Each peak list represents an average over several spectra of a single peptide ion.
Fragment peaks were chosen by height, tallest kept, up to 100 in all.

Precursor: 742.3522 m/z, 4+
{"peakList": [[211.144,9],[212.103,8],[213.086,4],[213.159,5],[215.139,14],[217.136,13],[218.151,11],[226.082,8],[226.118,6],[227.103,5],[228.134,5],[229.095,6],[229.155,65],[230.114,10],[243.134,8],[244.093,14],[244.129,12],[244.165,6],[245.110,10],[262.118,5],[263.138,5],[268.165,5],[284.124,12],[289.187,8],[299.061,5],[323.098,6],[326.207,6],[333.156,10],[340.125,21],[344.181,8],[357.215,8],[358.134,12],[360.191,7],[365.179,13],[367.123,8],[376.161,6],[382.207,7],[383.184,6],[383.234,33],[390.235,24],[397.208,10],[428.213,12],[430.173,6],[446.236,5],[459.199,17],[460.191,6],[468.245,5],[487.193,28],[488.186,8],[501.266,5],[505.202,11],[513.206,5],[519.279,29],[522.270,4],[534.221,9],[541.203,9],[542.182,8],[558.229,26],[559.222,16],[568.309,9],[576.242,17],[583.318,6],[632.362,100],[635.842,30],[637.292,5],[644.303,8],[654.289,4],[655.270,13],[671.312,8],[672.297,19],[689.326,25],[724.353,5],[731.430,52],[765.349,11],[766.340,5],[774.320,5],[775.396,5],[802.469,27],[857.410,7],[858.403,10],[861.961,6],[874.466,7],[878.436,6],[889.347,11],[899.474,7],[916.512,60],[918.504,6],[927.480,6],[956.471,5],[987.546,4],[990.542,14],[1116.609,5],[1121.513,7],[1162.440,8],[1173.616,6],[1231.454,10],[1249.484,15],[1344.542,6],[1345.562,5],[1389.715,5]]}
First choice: ENNFALPAVNC(+305.07)VGTDSINAVLETAAK - very strong, 99%
Mods: glutathionylation on C11
Molecular formula: C124H200N34O46S2
Calculated monoisotopic mass: 2965.3797 Da
Protein: Fructose-bisphosphate aldolase class 2 (fbaA, P0AB71)
Protein's organism: Escherichia coli
Ion assignments: internal LP at 211.14; internal VL at 213.16; internal LE-CO at 215.14; y2 at 218.15; b2-H2O at 226.08; internal TAA-H2O at 226.12; internal IN at 228.13; internal NN at 229.10; internal LE at 243.13; b2 at 244.09; internal TAA at 244.13; internal NF at 262.12; internal PAV at 268.17; y3 at 289.19; internal NFA at 333.16; b3-H2O at 340.13; internal LET at 344.18; y7-H2O^2 at 357.22; b3 at 358.13; internal NNF at 376.16; internal PAVN at 382.21; y4 at 390.24; internal NFAL at 446.24; b4-H2O at 487.19; b4-NH3 at 488.19; y5-H2O at 501.27; b4 at 505.20; y5 at 519.28; b5-H2O at 558.23; b5-NH3 at 559.22; b5 at 576.24; y6 at 632.36; b6-H2O at 671.31; b6-NH3 at 672.30; b6 at 689.33; y7 at 731.43; y8 at 802.47; b8 at 857.41; internal PAVNC(+305.07)V at 889.35; y9-NH3 at 899.47; y9 at 916.51; b9 at 956.47; y11 at 1116.61; y14 at 1389.72

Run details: This sample is of Escherichia coli origin. Fragmentation was carried out by HCD.